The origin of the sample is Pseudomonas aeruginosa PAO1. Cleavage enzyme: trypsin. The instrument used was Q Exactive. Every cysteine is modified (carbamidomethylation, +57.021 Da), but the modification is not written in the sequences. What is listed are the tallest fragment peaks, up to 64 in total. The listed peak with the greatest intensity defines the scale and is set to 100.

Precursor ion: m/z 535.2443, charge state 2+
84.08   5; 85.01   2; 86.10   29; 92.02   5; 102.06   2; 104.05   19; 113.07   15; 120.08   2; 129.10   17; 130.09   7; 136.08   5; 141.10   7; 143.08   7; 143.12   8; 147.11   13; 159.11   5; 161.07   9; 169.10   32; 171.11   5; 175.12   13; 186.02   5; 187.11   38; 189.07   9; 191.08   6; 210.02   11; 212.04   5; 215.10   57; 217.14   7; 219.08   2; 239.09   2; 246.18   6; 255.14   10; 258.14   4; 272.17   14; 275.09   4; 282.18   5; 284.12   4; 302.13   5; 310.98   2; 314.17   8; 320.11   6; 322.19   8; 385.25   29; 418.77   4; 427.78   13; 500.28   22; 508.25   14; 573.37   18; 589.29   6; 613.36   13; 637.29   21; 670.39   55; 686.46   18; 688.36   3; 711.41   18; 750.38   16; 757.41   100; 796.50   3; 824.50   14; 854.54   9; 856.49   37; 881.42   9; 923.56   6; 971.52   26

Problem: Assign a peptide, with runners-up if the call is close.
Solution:
1. GMMLEGEFR - 99%

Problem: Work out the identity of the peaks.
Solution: 86.10: imm(L/I), 102.06: imm(E), 104.05: imm(M), 120.08: imm(F), 161.07: a2, 175.12: y1, 189.07: b2, 320.11: b3, 322.19: y2, 508.25: y4, 637.29: y5, 750.38: y6, 881.42: y7
Likely co-fragmented peptide: VDVSGLDLPR, charge 2, m/z 535.80; its peaks: 215.10: b2, 272.17: y2, 314.17: b3, 385.25: y3, 500.28: y4, 613.36: y5, 670.39: y6, 856.49: y8, 971.52: y9